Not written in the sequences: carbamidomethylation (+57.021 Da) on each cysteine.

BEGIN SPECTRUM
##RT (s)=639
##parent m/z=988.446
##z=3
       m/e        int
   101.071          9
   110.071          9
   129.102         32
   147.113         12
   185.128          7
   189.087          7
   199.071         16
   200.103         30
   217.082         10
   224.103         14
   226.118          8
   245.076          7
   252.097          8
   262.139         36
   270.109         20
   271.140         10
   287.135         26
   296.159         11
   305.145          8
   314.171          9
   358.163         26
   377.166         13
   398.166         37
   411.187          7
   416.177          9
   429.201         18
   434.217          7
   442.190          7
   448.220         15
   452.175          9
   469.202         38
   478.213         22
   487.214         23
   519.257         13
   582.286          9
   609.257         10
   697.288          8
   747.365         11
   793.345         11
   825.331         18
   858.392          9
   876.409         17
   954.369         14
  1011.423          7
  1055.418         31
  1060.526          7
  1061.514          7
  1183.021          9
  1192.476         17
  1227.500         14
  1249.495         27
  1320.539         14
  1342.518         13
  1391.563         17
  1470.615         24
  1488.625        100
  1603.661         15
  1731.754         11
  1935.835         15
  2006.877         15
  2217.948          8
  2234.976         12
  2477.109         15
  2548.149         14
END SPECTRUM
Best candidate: ESAQAIEDLAGFKDPAAGHTEESMTDDK, probability 99%
Calculated mass: 2962.3138 Da | Matched intensity: 82% | Cleavages seen: 21 of 27 | Order taken from the database: E1-S2, A3-Q4, I6-E7, D8-L9, G11-F12, E22-S23
Assignments: {"y1": 147.113, "y2": 262.139, "y3": 377.166, "y3++": 189.087, "y4": 478.213, "y5": 609.257, "y7": 825.331, "y8": 954.369, "y9": 1055.418, "y10": 1192.476, "y11": 1249.495, "y12": 1320.539, "y13": 1391.563, "y14": 1488.625, "y15": 1603.661, "y16": 1731.754, "y18": 1935.835, "y19": 2006.877, "y21": 2234.976, "y23": 2477.109, "y24": 2548.149, "b2": 217.082, "b4": 416.177, "b5": 487.214, "y1-H2O": 129.102, "y14-H2O": 1470.615, "y21-NH3": 2217.948, "b2-H2O": 199.071, "b3-H2O": 270.109, "b4-H2O": 398.166, "b5-H2O": 469.202, "b6-H2O": 582.286, "internal AI": 185.128, "internal AQ": 200.103, "internal ED": 245.076, "internal AQA": 271.140, "internal SAQ": 287.135, "internal AIE-H2O": 296.159, "internal AIE": 314.171, "internal IED": 358.163, "internal AIED": 429.201, "internal PAAGH": 434.217, "internal GFKD": 448.220, "imm(Q)": 101.071, "imm(H)": 110.071}

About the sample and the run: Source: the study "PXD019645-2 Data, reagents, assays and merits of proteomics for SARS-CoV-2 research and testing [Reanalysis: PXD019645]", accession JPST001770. The study provides deep-scale proteomes of cell lines used in SARS-CoV-2 research (Calu-3, Caco-2, ACE2-transfected A549 and Vero E6) and follows proteome changes in Vero E6 cells on viral infection. It also builds spectral libraries for DIA and PRM assays of SARS-CoV-2 proteins. Digest: trypsin. The mass spectrometer was Orbitrap Fusion Lumos.